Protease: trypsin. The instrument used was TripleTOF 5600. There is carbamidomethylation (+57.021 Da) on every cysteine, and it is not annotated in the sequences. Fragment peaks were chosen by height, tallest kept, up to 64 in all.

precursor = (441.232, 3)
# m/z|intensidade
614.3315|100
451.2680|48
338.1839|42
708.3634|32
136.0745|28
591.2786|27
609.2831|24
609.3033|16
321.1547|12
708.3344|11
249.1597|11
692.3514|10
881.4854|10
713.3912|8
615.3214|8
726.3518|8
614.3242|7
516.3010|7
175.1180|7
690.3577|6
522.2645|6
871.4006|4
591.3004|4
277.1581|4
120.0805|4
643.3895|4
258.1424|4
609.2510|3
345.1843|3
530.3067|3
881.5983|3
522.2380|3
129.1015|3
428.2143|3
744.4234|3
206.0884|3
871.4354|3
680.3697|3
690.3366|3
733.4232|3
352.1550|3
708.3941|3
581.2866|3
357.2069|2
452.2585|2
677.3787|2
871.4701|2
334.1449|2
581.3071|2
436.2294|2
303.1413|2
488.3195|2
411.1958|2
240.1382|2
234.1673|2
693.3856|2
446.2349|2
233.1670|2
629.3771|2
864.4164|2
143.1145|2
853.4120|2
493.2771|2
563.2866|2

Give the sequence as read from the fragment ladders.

Since the precursor at m/z 441.232 has charge 3+, its neutral mass is 1320.674 Da.

The y ions, taken from the C-terminus, build up from water plus a proton (19.018):
y1 175.1180: +156.1002 = R
y2 338.1839: +163.0659 = Y
y3 451.2680: +113.0841 = L/I
y4 614.3315: +163.0635 = Y
y5 713.3912: +99.0597 = V
Spacing between the final y ion and MH+: 608.29 = an unresolved gap

b series, N-terminal end first, starting from the mass of a proton (1.007):
b2 258.1424: +257.1351 = a mass that would fit A + W, or E + K, or R + T
b4 522.2645: +264.1221 = a mass that would fit T + Y
b5 609.2831: +87.0186 = S
b6 708.3634: +99.0803 = V
b7 871.4354: +163.0720 = Y
Last b -> MH+ - H2O (whole peptide): 432.24 = an unresolved gap

Partial sequence: {257.1351}{264.1221}SVYLYR. L stands for leucine or isoleucine, which have the same mass.

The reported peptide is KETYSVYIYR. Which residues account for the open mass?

KE weighs 257.138, for the gap of 257.1351.
TY weighs 264.111, for the gap of 264.1221.
Whole peptide: calculated 1320.671 Da, measured 1320.674.

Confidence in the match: confident
What each peak is: 175.1180 [y(1)], 338.1839 [y(2)], 451.2680 [y(3)], 614.3315 [y(4)], 713.3912 [y(5)], 357.2069 [y(5)++], 258.1424 [b(2)], 522.2645 [b(4)], 609.2831 [b(5)], 708.3634 [b(6)], 871.4354 [b(7)], 321.1547 [y(2)-NH3], 240.1382 [b(2)-H2O], 591.2786 [b(5)-H2O], 690.3366 [b(6)-H2O], 853.4120 [b(7)-H2O], 249.1597 [internal YI-CO], 277.1581 [internal YI], 136.0745 [imm(Y)]